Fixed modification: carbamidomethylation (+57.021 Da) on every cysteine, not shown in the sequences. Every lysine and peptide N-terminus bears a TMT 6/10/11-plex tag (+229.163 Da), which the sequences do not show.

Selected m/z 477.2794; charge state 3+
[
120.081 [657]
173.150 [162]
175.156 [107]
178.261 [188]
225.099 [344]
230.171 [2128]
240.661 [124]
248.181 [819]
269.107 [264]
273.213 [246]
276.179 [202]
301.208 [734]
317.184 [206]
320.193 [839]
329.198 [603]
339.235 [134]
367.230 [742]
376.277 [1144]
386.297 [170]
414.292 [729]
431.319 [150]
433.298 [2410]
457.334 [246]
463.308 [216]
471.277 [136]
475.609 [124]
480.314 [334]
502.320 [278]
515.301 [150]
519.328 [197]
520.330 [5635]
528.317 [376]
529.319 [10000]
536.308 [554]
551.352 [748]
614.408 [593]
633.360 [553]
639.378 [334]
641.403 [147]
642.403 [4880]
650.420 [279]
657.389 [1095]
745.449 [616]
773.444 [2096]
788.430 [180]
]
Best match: ALDLMHSGK
ID confidence: 99%
Modified residues: only the fixed ones | Elemental formula: C57[13C]8H110N14[15N]2O17S | Error: -0.1 ppm | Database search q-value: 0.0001 | Protein: S-(hydroxymethyl)glutathione dehydrogenase (Adh5, A0A061ILB4) | Protein positions: 358-366 | Organism: Cricetulus griseus | Stretches of unproven order: none
Assigned peaks:
529.319,b_3
520.330,y_3
642.403,b_4
433.298,y_2
230.171,tag ion
773.444,b_5
376.277,y_1
657.389,y_4
320.193,y_4-H2O++
301.208,b_1
414.292,b_2
745.449,a_5
329.198,y_4++
614.408,a_4
225.099,int. HS
639.378,y_4-H2O
502.320,y_3-H2O
269.107,int. MH
273.213,a_1
788.430,y_5
386.297,a_2
471.277,p-H2O+++

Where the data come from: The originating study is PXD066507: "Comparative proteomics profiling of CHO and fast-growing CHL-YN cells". Organism(s): Cricetulus griseus. The study compares the proteomes of antibody-producing Chinese hamster lung (CHL-YN) cells, antibody-producing CHO-K1 cells and Chinese hamster lung tissue. The aim is to find which features of the fast-growing CHL-YN host come from the tissue and which are unique to the cell line. Biological triplicates of each group were TMT10plex-labelled, pooled and fractionated into 24 fractions, so each run holds all groups. Experimental condition: tmt channels: CHO-K1-IgG cells, CHL-YN-IgG cells, lung tissue (triplicates); fraction: 24. The peptides result from digestion with trypsin. Instrument: Orbitrap Fusion Lumos, HCD.